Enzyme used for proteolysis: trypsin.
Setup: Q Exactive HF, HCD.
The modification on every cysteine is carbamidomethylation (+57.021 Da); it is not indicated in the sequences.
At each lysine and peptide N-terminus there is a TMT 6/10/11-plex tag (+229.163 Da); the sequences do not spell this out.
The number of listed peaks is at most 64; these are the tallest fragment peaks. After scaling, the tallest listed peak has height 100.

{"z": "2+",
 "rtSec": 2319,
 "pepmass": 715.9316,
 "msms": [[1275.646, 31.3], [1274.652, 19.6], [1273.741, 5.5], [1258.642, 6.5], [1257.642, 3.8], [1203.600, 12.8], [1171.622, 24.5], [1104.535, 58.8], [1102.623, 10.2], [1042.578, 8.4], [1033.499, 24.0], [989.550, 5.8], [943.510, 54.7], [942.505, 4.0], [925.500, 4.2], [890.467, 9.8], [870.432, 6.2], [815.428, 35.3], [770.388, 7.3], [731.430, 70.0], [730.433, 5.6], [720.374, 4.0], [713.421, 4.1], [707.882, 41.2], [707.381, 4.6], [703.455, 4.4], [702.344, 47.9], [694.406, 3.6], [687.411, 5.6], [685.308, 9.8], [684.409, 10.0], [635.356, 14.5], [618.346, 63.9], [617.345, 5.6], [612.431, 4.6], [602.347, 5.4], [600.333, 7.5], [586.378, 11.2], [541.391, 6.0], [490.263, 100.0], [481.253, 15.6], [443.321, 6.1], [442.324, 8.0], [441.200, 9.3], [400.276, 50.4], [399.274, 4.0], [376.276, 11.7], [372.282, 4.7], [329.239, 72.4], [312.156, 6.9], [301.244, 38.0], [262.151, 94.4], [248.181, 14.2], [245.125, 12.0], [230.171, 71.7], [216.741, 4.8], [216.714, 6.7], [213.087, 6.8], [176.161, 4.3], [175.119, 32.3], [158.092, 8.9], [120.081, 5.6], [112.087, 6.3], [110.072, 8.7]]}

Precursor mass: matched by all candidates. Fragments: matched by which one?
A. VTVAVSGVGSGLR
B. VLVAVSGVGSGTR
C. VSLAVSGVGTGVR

B, sequence VLVAVSGVGSGTR.

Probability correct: 0.99
Assignments:
ion	m/z
y1	175.119
y8	720.374
y10	890.467
y11	989.550
y12	1102.623
b1	329.239
b2	442.324
b3	541.391
b4	612.431
y1-17	158.092
a1	301.244
Imm-R-17	112.087
intact tag	230.171